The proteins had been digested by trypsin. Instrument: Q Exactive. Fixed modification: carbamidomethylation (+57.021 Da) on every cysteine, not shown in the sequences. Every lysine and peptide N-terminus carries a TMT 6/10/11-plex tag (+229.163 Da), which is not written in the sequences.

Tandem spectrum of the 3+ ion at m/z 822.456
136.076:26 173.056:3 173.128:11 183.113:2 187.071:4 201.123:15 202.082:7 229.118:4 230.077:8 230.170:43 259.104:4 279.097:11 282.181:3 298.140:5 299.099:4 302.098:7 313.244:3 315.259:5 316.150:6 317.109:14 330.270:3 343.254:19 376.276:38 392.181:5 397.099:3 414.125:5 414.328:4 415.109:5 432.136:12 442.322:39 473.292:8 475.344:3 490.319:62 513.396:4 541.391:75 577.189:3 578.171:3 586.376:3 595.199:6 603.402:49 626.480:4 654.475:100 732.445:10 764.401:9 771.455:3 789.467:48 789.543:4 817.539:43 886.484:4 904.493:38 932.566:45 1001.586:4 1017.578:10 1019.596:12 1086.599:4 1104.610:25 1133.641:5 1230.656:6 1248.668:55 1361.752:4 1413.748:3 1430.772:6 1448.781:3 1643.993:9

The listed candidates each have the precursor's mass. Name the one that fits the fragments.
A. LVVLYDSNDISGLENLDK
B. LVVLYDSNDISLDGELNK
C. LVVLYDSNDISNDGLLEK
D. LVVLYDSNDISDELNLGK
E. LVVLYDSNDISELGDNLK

It's B: LVVLYDSNDISLDGELNK. The number of matched b and y ions is 14 for A, 19 for B, 14 for C, 14 for D and 15 for E.

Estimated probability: 99%
Labelled peaks:
y1: 376.276
y2: 490.319
y3: 603.402
y4: 732.445
y5: 789.467
y6: 904.493
y7: 1017.578
y8: 1104.610
b1: 343.254
b2: 442.322
b3: 541.391
b4: 654.475
b5: 817.539
b6: 932.566
b7: 1019.596
b8: 1133.641
b9: 1248.668
b10: 1361.752
b11: 1448.781
y2-NH3: 473.292
y3-NH3: 586.376
y5-H2O: 771.455
y6-H2O: 886.484
y8-H2O: 1086.599
b7-H2O: 1001.586
b9-H2O: 1230.656
b11-H2O: 1430.772
a1: 315.259
a2: 414.328
a3: 513.396
a4: 626.480
a5: 789.543
internal DG: 173.056
internal IS-CO: 173.128
internal IS-H2O: 183.113
internal GE: 187.071
internal IS: 201.123
internal SN: 202.082
internal DI: 229.118
internal ND: 230.077
internal YD: 279.097
internal DIS-H2O: 298.140
internal DSN-H2O: 299.099
internal DGE: 302.098
internal DIS: 316.150
internal DSN: 317.109
internal LYD: 392.181
internal DSND: 432.136
immonium Y: 136.076
whole tag: 230.170